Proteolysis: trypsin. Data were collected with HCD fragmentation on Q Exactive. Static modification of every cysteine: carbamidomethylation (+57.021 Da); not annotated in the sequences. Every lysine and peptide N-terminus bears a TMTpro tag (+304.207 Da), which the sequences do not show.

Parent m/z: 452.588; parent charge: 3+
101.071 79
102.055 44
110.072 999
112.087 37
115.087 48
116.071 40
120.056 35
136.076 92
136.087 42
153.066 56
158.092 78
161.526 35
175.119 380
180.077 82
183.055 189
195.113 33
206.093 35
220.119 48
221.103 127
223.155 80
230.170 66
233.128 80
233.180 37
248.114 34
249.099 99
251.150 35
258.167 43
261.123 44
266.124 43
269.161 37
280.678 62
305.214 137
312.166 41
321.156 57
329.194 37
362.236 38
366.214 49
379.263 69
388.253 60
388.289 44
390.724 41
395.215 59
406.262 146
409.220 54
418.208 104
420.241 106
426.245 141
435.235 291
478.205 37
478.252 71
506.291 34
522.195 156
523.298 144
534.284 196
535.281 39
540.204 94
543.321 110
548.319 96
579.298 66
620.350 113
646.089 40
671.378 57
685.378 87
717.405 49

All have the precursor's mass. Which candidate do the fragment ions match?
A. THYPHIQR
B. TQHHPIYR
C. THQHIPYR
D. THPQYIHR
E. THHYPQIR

C
Count of matched b and y ions: 3 for A, 5 for B, 7 for C, 3 for D and 3 for E.

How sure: 99%
Fragment matches:
101.071 imm Q
110.072 imm H
112.087 imm R-NH3
136.076 imm Y
158.092 y1-NH3
175.119 y1
223.155 internal HI-CO
233.128 internal PY-CO
251.150 internal HI
261.123 internal PY
266.124 internal HQ
305.214 whole tag
321.156 y2-NH3
406.262 b1
418.208 y3-NH3
435.235 y3
543.321 b2
548.319 y4
671.378 b3
685.378 y5